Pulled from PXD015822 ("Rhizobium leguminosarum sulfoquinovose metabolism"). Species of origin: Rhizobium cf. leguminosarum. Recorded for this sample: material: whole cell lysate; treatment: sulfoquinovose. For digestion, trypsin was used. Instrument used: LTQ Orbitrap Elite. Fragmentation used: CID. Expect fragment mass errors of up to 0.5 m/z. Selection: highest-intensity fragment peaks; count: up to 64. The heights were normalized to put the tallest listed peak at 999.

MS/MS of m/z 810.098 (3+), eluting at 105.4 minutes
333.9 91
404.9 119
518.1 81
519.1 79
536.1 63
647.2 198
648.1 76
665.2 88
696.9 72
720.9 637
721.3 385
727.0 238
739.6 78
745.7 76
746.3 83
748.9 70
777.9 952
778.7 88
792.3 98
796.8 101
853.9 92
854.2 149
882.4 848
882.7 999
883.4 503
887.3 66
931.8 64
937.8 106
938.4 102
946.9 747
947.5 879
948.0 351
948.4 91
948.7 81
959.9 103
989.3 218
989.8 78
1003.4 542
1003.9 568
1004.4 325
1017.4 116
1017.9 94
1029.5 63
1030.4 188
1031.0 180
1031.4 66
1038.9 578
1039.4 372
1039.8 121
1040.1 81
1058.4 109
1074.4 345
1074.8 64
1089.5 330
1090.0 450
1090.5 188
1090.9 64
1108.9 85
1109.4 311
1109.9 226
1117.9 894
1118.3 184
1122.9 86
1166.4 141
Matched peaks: 696.9 is y14^2, 746.3 is y15^2 +V, 796.8 is y16^2 +T, 854.2 is y17^2 +D, 882.7 is y18^2 +G, 947.5 is y19^2 +E, 1003.9 is y20^2 +L, 1038.9 is y21^2 +A, 1090.0 is y22^2 +T, 727.0 is y22^3, 536.1 is b5, 665.2 is b6 +E, 938.4 is b9 +GDT
Ranking:
  SYTALEGDTVASALIANGVHLLGR	30%
  SYTALEGDTVASALIANGVHLIGR	30%
  SYTALEGDTVASALIANGIHLVGR	30%
Precursor neutral mass: 2427.272 Da